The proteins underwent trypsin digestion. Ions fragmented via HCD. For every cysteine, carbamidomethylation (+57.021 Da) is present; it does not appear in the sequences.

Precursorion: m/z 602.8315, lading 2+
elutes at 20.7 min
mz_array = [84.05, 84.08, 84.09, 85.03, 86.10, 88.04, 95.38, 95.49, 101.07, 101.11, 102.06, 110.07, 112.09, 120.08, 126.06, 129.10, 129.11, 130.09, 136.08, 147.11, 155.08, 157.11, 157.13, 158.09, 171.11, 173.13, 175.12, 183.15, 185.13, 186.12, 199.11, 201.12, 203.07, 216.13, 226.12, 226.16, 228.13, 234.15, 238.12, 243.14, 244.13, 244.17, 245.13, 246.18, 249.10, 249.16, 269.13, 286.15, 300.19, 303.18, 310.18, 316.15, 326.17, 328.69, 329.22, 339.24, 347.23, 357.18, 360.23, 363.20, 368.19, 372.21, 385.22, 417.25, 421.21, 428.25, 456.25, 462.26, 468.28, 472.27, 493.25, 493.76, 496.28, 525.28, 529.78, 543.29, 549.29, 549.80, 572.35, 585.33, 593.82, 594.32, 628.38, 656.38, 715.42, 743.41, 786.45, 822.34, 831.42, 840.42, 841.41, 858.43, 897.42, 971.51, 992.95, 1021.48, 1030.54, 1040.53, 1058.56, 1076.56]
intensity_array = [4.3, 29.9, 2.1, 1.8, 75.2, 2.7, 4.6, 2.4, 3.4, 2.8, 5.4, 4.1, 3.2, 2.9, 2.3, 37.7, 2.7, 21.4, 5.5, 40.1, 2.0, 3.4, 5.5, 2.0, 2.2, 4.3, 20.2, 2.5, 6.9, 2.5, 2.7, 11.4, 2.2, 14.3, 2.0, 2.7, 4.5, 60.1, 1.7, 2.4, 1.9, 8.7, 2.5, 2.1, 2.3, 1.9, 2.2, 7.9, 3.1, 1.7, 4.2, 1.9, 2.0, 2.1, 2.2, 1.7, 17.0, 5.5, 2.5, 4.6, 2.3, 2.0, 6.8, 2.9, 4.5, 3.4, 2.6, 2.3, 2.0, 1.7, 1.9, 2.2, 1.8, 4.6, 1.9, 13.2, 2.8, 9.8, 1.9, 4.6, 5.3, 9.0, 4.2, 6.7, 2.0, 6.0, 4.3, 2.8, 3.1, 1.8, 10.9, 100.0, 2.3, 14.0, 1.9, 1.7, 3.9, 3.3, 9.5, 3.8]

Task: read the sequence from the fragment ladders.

The neutral mass of the precursor (m/z 602.8315, 2+) is 1203.648 Da.

y ions read from the C-terminal end; the starting point is water plus a proton (19.018):
y1 147.11: +128.09 = K
y2 234.15: +87.04 = S
y3 347.23: +113.08 = L/I
y4 462.26: +115.03 = D
y5 549.29: +87.03 = S
The whole peptide (MH+) lies 655.37 above the last y ion, matching residues not identified by this step

Reading the b ions from the N-terminus, with a proton (1.007) as the start:
b 385.22: +384.21 = residues not identified by this step
b 456.25: +71.03 = A
b 543.29: +87.04 = S
b 656.38: +113.09 = L/I
b 743.41: +87.03 = S
b 858.43: +115.02 = D
b 971.51: +113.08 = L/I
b 1058.56: +87.05 = S
Taking water and the last b ion from MH+ leaves 128.09 = K

Sequence with mass gaps: [gap 384.21]ASLSDLSK. Leu and Ile weigh the same, so both are written L.

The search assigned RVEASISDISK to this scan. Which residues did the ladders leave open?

384.21 Da is RVE, whose residues add up to 384.212.
Calculated mass 1203.646 Da; observed 1203.648 Da.

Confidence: 0.95
Assignments: y1 147.11; y2 234.15; y3 347.23; y4 462.26; y5 549.29; b3 385.22; b4 456.25; b5 543.29; b6 656.38; b6++ 328.69; b7 743.41; b7++ 372.21; b8 858.43; b9 971.51; b10 1058.56; b10++ 529.78; y1-H2O 129.10; y1-NH3 130.09; y2-H2O 216.13; y3-H2O 329.22; y10-H2O 1030.54; b3-NH3 368.19; b5-H2O 525.28; b7-H2O++ 363.20; b8-H2O 840.42; b8-NH3 841.41; b10-H2O 1040.53; a1 129.11; a6 628.38; prec-H2O++ 593.82; prec-NH3++ 594.32; internal-SI-CO 173.13; internal-SI 201.12; internal-SD 203.07; internal-ISD 316.15; imm E-H2O 84.05; imm K-NH3 84.08; imm L/I 86.10; imm D 88.04; imm K 101.11; imm E 102.06; imm R-NH3 112.09